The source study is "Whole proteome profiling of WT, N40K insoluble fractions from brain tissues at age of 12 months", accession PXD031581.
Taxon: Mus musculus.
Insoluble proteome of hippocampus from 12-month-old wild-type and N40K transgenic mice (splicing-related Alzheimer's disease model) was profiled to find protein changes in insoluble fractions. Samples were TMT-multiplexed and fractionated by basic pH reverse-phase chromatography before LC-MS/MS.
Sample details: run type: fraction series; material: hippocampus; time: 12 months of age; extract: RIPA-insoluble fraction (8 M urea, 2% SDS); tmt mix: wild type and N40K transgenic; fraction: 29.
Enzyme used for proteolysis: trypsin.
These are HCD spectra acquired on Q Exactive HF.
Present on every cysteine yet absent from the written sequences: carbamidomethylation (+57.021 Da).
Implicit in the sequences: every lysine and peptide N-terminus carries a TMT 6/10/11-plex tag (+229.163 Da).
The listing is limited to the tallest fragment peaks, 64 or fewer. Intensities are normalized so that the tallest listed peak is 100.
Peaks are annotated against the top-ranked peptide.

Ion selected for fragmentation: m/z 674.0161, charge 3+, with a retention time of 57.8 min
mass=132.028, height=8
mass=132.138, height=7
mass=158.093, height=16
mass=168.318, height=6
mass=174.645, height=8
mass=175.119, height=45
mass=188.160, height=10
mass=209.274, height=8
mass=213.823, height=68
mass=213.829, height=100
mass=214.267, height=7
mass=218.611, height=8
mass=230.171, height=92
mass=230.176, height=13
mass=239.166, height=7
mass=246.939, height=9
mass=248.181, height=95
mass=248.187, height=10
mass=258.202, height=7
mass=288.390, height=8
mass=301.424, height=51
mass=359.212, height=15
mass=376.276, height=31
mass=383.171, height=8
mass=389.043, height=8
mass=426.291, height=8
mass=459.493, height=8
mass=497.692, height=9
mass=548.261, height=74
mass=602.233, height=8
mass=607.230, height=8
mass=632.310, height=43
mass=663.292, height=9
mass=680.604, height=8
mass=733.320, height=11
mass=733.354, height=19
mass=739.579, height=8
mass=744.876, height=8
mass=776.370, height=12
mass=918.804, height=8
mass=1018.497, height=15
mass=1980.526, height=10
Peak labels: 230.17: whole tag | 548.26: y5 | 175.12: y1 | 632.31: b4 | 733.35: b5 | 158.09: y1-17 | 359.21: b1 | 1018.50: y9 | 776.37: y7 | 663.29: y6
Proposed sequence: ESADTLRLELDGGQMR, probability 0.99
Modifications: only the fixed ones
Chemical formula: C80[13C]4H143N24[15N]O30S
Calculated monoisotopic mass: 2019.0258 Da
Precursor error: +0.3 ppm
Share of listed intensity explained: 37%
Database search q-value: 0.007
Order taken from the database: S2-D4, L6-R7, L8-E9, G12-M15